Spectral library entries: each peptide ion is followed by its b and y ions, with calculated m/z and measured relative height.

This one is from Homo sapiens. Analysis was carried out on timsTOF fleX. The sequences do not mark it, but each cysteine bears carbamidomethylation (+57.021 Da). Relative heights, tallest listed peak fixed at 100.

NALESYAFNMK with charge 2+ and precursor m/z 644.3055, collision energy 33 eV
860.397 11 (y7)
989.440 100 (y8)
1010.458 6 (b9)
1102.524 4 (y9)
1173.561 14 (y10)

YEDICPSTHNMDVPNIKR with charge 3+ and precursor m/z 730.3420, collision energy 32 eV
841.489 22 (y7)
891.443 35 (y15 2+)
948.956 60 (y16 2+)
966.387 77 (b8)
972.530 60 (y8)
1013.478 100 (y17 2+)

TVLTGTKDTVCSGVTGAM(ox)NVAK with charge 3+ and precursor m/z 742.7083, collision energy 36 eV
706.355 21 (y7)
807.403 8 (y8)
877.924 45 (y17 2+)
906.435 18 (y18 2+)
906.471 8 (y9)
917.494 8 (b9)
956.959 23 (y19 2+)
963.493 51 (y10)
1004.988 100 (b20 2+)
1013.501 48 (y20 2+)
1016.562 8 (b10)
1050.525 37 (y11)

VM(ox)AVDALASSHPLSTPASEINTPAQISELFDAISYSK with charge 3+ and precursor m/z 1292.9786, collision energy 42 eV
885.451 52 (y16 2+)
942.473 48 (y17 2+)
961.466 55 (b10)
997.499 37 (b20 2+)
1043.541 41 (y9)
1054.520 100 (b21 2+)
1063.536 26 (y19 2+)
1105.044 63 (b22 2+)
1107.052 33 (y20 2+)